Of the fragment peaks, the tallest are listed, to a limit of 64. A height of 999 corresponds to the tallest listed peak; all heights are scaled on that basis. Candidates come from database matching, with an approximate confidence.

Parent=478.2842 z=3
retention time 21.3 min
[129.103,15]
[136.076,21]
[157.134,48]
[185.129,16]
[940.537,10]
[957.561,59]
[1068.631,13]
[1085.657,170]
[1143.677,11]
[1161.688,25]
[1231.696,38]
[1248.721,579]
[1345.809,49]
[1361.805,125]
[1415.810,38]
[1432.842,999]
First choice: ALYKGKKERPRS - fairly high, 90%
Elemental formula: C63H109N21O17
Error: -0.2 ppm
Bonds covered: 4 of 11
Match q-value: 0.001
Protein: Small ribosomal subunit protein uS12 (RPS23, P62266)
Stretches of unproven order: G5-S12
Peaks accounted for:
- 136.08: imm(Y)
- 157.13: a2+
- 185.13: b2+
- 940.54: y8-NH3+
- 957.56: y8+
- 1068.63: y9-NH3+
- 1085.66: y9+
- 1231.70: y10-NH3+
- 1248.72: y10+
- 1361.81: y11+
- 1432.84: p+

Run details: The sample material stems from Homo sapiens. Experimental condition: strain: ECN90 beta-cell line; material: pancreatic beta cells; treatment: interferon-alpha; fraction: odd HPLC fractions pool. No protease step here; the peptides were measured undigested. Note that the instrument was Q Exactive HF.